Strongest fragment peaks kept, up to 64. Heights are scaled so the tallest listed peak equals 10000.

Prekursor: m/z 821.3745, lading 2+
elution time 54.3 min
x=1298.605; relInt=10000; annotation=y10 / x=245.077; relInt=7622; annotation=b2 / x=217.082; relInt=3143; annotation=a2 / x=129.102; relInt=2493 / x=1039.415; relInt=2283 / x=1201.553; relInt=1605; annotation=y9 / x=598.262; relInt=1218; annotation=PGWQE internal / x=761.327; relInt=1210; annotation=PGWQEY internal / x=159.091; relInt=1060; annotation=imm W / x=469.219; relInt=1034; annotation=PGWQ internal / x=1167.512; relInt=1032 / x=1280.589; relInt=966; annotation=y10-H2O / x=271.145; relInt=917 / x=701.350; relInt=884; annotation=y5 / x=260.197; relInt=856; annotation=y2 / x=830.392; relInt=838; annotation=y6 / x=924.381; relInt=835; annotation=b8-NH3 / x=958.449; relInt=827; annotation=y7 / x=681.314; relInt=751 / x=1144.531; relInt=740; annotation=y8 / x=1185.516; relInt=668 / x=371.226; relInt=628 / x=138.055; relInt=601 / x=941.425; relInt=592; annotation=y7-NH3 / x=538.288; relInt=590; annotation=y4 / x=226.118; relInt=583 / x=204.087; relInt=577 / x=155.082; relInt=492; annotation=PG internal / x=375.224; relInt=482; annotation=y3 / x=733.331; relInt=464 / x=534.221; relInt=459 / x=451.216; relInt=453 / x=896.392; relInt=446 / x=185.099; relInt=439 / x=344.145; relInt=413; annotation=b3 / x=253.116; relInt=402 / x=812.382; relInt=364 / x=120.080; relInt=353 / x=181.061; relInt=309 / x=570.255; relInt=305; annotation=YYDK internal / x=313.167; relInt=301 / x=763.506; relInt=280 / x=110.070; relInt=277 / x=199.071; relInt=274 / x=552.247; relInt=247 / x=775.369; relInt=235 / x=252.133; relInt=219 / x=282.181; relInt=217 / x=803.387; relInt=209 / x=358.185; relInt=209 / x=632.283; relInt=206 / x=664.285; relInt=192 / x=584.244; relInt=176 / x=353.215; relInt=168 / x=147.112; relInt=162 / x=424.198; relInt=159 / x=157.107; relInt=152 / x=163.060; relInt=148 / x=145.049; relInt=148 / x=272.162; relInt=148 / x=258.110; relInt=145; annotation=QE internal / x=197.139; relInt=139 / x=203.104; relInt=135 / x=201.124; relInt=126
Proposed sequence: DEVPGWQEYYDKL (prob. 0.99)
Chemical formula: C76H104N16O25; Calculated monoisotopic mass: 1640.7359 Da; Mass error: -0.9 ppm; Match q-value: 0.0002; Stretches of unproven order: D1-E2, K12-L13

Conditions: The digestion used trypsin.